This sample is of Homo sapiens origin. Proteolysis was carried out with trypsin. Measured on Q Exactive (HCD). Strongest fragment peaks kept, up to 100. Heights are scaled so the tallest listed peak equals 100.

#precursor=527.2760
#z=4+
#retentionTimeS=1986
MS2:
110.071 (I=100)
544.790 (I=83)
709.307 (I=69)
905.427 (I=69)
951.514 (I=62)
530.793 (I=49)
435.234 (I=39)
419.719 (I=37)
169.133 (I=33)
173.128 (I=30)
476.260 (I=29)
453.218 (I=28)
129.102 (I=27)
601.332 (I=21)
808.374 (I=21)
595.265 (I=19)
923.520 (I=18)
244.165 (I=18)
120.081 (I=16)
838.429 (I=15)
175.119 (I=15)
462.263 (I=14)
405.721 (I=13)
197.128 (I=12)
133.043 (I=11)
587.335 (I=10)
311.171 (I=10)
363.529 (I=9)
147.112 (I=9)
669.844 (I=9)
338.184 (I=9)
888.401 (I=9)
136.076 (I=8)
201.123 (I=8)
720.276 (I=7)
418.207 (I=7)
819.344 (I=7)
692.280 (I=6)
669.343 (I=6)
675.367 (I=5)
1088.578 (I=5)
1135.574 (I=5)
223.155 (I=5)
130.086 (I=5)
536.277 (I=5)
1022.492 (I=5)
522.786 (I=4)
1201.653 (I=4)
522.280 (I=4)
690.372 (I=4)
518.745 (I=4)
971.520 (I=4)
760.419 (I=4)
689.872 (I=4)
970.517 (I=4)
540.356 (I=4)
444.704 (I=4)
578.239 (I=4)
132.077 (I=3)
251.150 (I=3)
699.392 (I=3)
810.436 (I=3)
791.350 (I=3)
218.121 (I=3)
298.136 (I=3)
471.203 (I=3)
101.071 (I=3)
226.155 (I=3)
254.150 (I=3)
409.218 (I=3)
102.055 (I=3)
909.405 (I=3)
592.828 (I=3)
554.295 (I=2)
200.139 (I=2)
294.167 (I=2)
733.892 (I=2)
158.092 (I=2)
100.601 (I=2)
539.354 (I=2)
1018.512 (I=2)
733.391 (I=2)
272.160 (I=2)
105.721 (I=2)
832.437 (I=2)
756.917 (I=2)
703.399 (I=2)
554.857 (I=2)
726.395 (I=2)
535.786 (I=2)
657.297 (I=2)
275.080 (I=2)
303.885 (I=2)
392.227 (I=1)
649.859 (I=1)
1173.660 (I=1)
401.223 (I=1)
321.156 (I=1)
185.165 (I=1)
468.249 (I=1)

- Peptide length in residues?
  Number of residues: 17.

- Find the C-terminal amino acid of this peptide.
  Arginine (R)

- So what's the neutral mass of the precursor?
  Mass (neutral) 2105.075 Da, computed as (m/z − 1.00728) × 4.

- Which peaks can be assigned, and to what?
  y1+: 175.119
y2+: 338.184
y3+: 435.234
y3++: 218.121
y4+: 595.265
y4++: 298.136
y5+: 709.307
y6+: 808.374
y7+: 905.427
y7++: 453.218
y8+: 1018.512
b2+: 294.167
b6+: 675.367
b7+: 838.429
b7++: 419.719
b8+: 951.514
b8++: 476.260
b9+: 1088.578
b9++: 544.790
b9+++: 363.529
b10+: 1201.653
b10++: 601.332
b10+++: 401.223
b11++: 649.859
b12++: 699.392
y1-NH3+: 158.092
y2-NH3+: 321.156
y3-NH3+: 418.207
y4-NH3+: 578.239
y5-NH3+: 692.280
y6-NH3+: 791.350
y7-NH3+: 888.401
y7-NH3++: 444.704
b5-H2O++: 272.160
b9-H2O++: 535.786
b9-NH3++: 536.277
a7+: 810.436
a8+: 923.520
a10+: 1173.660
internal PV-CO: 169.133
internal PV: 197.128
internal LH-CO: 223.155
internal LH: 251.150
internal NC(cam): 275.080
internal PVN: 311.171
internal PVNC(cam): 471.203
imm H: 110.071
imm C(cam): 133.043
imm Y: 136.076

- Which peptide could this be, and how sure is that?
  HRLGPNYLHIPVNC(cam)PYR
Certainty: confident, 99%

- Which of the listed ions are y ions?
  y1, y2, y3, y4, y5, y6, y7 and y8.